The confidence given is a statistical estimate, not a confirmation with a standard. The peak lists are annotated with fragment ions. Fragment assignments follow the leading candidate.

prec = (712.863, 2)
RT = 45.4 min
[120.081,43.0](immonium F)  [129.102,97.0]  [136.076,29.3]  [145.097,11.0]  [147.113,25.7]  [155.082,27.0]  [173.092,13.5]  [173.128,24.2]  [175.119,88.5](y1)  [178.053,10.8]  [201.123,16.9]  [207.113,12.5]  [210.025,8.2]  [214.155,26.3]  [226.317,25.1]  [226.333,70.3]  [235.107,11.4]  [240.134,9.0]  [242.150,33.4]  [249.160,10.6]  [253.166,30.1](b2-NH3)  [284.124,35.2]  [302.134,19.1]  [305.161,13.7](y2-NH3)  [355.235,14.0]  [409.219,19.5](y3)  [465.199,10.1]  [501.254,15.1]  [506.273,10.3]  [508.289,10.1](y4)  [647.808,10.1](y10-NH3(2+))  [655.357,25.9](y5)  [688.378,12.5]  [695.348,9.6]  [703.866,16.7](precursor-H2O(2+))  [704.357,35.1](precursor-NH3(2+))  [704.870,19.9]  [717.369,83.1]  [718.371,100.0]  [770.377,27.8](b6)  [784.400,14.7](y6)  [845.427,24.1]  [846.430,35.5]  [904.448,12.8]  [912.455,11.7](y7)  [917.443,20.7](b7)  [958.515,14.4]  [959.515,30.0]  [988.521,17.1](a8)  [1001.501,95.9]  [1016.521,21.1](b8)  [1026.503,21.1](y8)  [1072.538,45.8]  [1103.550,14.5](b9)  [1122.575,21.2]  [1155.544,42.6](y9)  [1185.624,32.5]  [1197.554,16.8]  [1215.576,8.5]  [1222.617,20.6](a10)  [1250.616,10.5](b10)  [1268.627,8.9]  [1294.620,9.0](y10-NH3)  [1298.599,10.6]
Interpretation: LRENQEFVSFR 0.90
Modified residues: none; Molecular formula: C63H97N19O19; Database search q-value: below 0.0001
Looks chimeric with: ATEYLQPNPAYR, 2+, precursor 711.86. Ions: b2 at 173.09, b3 at 302.13, b4 at 465.20, y4 at 506.27, y6 at 717.37, y7 at 845.43, y8 at 958.52

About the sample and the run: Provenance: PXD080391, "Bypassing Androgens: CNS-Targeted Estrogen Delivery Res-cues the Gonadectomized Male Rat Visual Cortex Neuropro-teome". The sample analysed here came from Rattus norvegicus. Experimental condition: strain: Brown Norway; material: visual cortex; treatment: orchiectomy. Protease used: trypsin. Instrument of acquisition: Orbitrap Exploris 480.